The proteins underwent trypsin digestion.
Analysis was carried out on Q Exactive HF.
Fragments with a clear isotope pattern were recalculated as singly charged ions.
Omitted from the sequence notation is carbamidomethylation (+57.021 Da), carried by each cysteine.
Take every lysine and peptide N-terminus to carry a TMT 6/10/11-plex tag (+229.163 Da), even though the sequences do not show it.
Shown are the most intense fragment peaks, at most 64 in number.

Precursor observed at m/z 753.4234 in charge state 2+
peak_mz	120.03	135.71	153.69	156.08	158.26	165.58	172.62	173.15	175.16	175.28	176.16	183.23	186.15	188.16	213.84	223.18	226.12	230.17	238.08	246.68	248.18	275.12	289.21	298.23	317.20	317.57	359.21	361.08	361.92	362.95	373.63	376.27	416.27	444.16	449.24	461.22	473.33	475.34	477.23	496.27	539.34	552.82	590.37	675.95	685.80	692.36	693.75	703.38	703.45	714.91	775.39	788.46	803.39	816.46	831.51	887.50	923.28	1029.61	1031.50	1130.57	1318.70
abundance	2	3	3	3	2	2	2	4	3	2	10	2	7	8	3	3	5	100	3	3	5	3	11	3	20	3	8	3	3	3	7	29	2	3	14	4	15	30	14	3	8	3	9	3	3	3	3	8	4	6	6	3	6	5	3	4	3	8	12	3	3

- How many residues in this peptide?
  9 residues long.

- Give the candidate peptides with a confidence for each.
  SCPTQLDVK - very high

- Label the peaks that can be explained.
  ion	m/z
whole tag	230.17
a(1)	289.21
b(1)	317.20
y(1)	376.27
a(2)	449.24
y(2)	475.34
b(2)	477.23
y(3)	590.37
y(4)	703.45
a(5)	775.39
b(5)	803.39
y(5)	831.51
y(7)	1029.61
b(7)	1031.50
b(8)	1130.57